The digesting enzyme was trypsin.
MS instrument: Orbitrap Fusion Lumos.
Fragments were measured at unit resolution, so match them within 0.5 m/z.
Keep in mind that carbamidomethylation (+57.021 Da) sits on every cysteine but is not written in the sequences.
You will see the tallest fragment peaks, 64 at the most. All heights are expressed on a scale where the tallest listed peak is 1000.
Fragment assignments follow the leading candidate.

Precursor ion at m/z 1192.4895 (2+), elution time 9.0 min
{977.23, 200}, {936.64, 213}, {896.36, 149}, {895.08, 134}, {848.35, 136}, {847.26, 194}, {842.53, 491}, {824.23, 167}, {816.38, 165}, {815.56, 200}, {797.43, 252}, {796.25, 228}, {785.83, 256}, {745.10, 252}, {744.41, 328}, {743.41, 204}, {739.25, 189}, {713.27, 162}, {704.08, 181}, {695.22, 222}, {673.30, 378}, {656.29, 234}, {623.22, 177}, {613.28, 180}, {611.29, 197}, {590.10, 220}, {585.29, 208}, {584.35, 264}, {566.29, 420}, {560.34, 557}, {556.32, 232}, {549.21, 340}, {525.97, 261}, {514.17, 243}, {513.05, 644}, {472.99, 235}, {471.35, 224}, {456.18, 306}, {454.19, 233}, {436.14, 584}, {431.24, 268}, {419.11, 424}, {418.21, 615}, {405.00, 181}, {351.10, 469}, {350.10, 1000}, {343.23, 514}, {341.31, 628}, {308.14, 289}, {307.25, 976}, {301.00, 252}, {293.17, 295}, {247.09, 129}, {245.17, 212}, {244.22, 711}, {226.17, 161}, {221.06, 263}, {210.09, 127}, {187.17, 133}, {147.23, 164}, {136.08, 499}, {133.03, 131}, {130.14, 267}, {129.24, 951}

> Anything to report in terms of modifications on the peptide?
No modification to report.

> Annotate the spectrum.
| m/z | ion |
|---|---|
| 307.25 | y2 +CK |
| 436.14 | y3 +E |
| 549.21 | y4 +L |
| 796.25 | y6 +CS |
| 936.64 | y15++ |
| 221.06 | b2 +YG |
| 350.10 | b3 +E |
| 513.05 | b4 +Y |
| 514.17 | b4 iso1 |

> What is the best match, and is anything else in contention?
YGEYICDKTDEDVCSLECK (confidence 0.99)

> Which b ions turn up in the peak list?
b2, b3 and b4.